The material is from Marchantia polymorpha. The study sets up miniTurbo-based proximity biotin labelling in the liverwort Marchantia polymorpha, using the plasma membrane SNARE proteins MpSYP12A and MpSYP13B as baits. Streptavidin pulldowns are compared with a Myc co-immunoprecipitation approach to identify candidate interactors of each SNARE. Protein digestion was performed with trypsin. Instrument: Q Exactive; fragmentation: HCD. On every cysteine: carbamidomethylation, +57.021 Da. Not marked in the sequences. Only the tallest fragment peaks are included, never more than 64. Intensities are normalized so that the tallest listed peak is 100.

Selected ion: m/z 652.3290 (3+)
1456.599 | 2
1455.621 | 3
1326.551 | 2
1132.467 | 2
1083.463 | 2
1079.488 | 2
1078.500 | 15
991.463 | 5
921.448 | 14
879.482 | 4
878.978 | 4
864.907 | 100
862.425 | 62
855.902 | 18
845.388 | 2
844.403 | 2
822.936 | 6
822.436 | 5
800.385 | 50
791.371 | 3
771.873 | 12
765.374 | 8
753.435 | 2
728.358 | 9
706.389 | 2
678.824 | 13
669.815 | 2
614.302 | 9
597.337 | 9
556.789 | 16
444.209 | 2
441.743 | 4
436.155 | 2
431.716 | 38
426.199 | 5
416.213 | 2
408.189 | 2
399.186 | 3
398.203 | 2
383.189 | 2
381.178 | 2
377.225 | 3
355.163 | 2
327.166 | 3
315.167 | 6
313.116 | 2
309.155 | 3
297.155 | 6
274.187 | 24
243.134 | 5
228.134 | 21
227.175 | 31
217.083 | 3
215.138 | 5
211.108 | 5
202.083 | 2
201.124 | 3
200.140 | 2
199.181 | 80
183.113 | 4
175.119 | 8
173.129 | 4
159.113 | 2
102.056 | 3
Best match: LLEGSVEDTEERPPEVR 0.99
Molecular formula: C82H135N23O32
Theoretical neutral mass: 1953.9643 Da
Error: +0.4 ppm
Share of listed intensity explained: 62%
Cleavages seen: 13 of 16
Assignments: 175.119 (y1); 274.187 (y2); 597.337 (y5); 753.435 (y6); 377.225 (y6 2+); 441.743 (y7 2+); 556.789 (y9 2+); 614.302 (y10 2+); 678.824 (y11 2+); 771.873 (y13 2+); 800.385 (y14 2+); 864.907 (y15 2+); 921.448 (y16 2+); 227.175 (b2); 728.358 (b13 2+); 669.815 (y11-H2O 2+); 855.902 (y15-H2O 2+); 199.181 (a2); 215.138 (int(LE-CO)); 217.083 (int(DT)); 243.134 (int(LE)); 102.056 (immonium E)
Probable co-eluting peptide: LNSEPPNMTFR, charge 2, m/z 653.32; its peaks: 228.134 (b2); 315.167 (b3); 444.209 (b4); 765.374 (y6); 862.425 (y7); 991.463 (y8); 1078.500 (y9)